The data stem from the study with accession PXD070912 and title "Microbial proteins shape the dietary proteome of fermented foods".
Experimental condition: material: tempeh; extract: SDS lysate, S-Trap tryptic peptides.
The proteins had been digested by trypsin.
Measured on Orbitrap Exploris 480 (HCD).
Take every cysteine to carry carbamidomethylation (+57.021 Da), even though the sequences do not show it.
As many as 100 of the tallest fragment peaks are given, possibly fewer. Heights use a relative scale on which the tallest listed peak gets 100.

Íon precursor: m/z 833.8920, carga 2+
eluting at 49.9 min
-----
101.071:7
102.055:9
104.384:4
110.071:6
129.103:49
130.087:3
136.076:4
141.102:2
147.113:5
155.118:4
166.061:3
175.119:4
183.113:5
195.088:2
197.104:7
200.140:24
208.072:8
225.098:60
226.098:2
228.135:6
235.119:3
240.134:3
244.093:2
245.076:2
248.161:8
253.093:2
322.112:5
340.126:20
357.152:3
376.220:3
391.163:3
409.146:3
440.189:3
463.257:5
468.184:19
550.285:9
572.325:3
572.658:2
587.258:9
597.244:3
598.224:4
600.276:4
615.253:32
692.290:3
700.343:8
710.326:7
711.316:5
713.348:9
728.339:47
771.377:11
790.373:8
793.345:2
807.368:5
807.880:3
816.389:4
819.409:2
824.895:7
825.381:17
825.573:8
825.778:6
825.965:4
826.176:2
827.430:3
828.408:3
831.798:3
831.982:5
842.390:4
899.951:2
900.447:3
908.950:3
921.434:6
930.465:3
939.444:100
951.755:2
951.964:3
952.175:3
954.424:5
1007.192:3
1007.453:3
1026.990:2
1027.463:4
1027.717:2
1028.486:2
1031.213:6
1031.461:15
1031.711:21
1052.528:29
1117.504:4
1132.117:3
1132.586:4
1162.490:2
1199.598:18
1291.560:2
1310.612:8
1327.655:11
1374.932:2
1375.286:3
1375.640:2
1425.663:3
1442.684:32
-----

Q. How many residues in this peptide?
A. It has 14 residues.

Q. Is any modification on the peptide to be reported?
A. The answer is no.

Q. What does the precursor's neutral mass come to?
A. The neutral mass is 1665.769 Da, from (m/z − 1.00728) × 2.

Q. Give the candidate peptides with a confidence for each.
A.
  SHDQFLPEYSSQTK (0.99)

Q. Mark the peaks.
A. 147.113 [y_1] | 248.161 [y_2] | 376.220 [y_3] | 550.285 [y_5] | 713.348 [y_6] | 842.390 [y_7] | 939.444 [y_8] | 1052.528 [y_9] | 1199.598 [y_10] | 1327.655 [y_11] | 1442.684 [y_12] | 790.373 [y_13²⁺] | 225.098 [b_2] | 340.126 [b_3] | 468.184 [b_4] | 615.253 [b_5] | 728.339 [b_6] | 1117.504 [b_9] | 1291.560 [b_11] | 129.103 [y_1-H2O] | 130.087 [y_1-NH3] | 921.434 [y_8-H2O] | 1425.663 [y_12-NH3] | 322.112 [b_3-H2O] | 597.244 [b_5-H2O] | 598.224 [b_5-NH3] | 711.316 [b_6-NH3] | 197.104 [a_2] | 440.189 [a_4] | 587.258 [a_5] | 700.343 [a_6] | 244.093 [internal-DQ] | 253.093 [internal-HD] | 391.163 [internal-DQF] | 692.290 [internal-PEYSSQ] | 101.071 [imm Q] | 102.055 [imm E] | 110.071 [imm H] | 136.076 [imm Y]

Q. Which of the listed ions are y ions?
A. y1, y2, y3, y5, y6, y7, y8, y9, y10, y11, y12 and y13.

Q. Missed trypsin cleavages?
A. No site was missed.